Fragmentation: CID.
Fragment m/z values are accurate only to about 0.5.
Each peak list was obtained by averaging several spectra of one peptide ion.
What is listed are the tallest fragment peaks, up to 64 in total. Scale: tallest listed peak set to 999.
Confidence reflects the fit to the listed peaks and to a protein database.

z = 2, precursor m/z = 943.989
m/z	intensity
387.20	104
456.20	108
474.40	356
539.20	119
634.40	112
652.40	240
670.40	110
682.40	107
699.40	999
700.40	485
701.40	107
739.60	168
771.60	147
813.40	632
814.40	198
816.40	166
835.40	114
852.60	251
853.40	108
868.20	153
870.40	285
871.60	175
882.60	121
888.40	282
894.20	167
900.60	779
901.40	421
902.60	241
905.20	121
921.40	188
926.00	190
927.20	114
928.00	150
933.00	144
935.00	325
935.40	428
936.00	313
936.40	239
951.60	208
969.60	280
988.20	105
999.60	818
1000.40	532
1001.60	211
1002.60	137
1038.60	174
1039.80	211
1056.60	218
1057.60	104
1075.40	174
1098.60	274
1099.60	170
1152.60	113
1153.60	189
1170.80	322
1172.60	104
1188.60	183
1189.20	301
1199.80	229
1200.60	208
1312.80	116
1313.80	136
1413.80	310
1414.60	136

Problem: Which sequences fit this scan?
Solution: LTESGSLTVVSNPQPTEK
Certainty: 99%

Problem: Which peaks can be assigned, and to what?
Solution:
ion	m/z
y4	474.40
b7-H2O	670.40
y6-NH3	682.40
y6	699.40
y6 13C	700.40
b8-H2O	771.60
y7	813.40
y7 13C	814.40
b9-H2O	870.40
b9-H2O 13C	871.60
y8-H2O	882.60
b9	888.40
y8	900.60
y8 13C	901.40
precursor-H2O 2+	935.40
b10-H2O	969.60
y9	999.60
y9 13C	1000.40
b11-H2O	1056.60
b11-H2O 13C	1057.60
y10	1098.60
y10 13C	1099.60
b12	1188.60
y11	1199.80
y12	1312.80
b14	1413.80

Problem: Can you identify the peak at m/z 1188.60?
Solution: It is b12 at m/z 1188.60: the first 12 residues (LTESGSLTVVSN), charge 1+.

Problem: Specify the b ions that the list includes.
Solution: b9, b12 and b14.

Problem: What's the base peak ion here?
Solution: Ion y6 is the peak at m/z 699.40: the last 6 residues (PQPTEK), charge 1+.